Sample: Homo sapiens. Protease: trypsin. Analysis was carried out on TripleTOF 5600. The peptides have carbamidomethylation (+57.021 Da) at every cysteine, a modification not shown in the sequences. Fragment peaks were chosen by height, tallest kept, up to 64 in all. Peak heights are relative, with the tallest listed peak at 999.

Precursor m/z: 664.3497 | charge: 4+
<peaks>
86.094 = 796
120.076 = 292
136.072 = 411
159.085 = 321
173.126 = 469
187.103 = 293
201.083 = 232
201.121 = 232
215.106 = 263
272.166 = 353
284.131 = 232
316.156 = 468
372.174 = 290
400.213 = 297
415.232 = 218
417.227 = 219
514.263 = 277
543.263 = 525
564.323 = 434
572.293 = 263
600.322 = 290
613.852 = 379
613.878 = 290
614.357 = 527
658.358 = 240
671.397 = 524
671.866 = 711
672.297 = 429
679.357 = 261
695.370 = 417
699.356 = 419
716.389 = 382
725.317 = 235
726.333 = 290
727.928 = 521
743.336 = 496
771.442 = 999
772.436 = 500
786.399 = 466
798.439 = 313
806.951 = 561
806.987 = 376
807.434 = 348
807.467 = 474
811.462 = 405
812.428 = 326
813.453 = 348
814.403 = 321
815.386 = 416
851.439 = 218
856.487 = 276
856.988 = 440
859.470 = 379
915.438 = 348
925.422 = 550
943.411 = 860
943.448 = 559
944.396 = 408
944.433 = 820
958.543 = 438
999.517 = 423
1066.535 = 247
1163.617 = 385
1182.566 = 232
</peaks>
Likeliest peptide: EQREEAAEVASLDVANIISGSGRPR
Probability correct: 0.90
Modified residues: none
Theoretical neutral mass: 2653.3420 Da
Precursor error: +10.4 ppm
Matched intensity: 41%
Bonds covered: 11 of 24
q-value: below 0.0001
Protein's organism: Homo sapiens
Measured neutral mass: 2653.370 Da
Residues the ladder does not order: E1-E4, A7-E8, L12-D13, A15-I17, S19-R25
Peaks accounted for: L/I immonium = 86.094; b6^2 = 372.174; y8^2 = 415.232; b4 = 543.263; y11^2 = 564.323; y12^2 = 613.852; y12^2 13C = 614.357; b5 = 672.297; y7-NH3 = 699.356; y7 = 716.389; b6-H2O = 725.317; y14^2 = 727.928; b6 = 743.336; y15^2 = 771.442; y16-NH3^2 = 798.439; y16^2 = 806.951; y8-H2O = 811.462; y8-NH3 = 812.428; y17^2 = 856.487; y17^2 13C = 856.988; b8-H2O = 925.422; b8 = 943.411; b11-H2O = 1182.566